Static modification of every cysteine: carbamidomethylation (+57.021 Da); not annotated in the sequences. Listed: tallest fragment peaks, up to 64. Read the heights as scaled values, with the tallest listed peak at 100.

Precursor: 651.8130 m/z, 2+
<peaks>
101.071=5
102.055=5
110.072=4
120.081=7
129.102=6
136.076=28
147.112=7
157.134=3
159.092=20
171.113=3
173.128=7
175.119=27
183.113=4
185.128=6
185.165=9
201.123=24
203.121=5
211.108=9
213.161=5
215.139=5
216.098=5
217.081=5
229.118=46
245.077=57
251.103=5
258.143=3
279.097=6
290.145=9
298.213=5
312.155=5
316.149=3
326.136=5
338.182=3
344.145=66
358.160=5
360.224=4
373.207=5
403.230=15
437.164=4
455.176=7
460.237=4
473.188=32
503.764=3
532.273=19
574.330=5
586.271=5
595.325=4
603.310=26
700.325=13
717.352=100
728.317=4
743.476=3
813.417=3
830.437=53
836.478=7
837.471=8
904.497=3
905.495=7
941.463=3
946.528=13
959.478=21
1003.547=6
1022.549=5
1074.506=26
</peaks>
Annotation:
175.119 → y1 +R
290.145 → y2 +D
403.230 → y3 +L
532.273 → y4 +E
603.310 → y5 +A
717.352 → y6 +N
830.437 → y7 +I
959.478 → y8 +E
1074.506 → y9 +D
229.118 → b2 +(fo)-SI
344.145 → b3 +D
473.188 → b4 +E
586.271 → b5 +I
813.417 → y7-17
941.463 → y8-18
211.108 → b2-18
326.136 → b3-18
455.176 → b4-18
201.123 → a2
316.149 → a3
217.081 → int DE-28
245.077 → int DE
358.160 → int IDE
102.055 → E immonium
Candidate: (fo)-SIDEINAELDR
Confidence: 55%
Other possibilities: S(fo)IDEINAELDR (prob. 35%); something unlisted (prob. 10%)
Protein: Phragmoplastin DRP1C (DRP1C, Q8LF21); Protein positions: 310-320; Taxon: Arabidopsis thaliana; Measured neutral mass: 1301.611 Da

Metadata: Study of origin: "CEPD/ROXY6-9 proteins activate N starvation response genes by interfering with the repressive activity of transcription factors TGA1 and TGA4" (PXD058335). Species of origin: Arabidopsis thaliana. Recorded for this sample: strain: Col-0; material: root; treatment: biotin 150 µM, 1 h; extract: streptavidin pull-down of biotinylated proteins. Enzyme used for proteolysis: trypsin. The peptides were measured on Q Exactive HF. These are deconvoluted peaks, so an ion of higher charge, the precursor included, can appear at its 1+ m/z.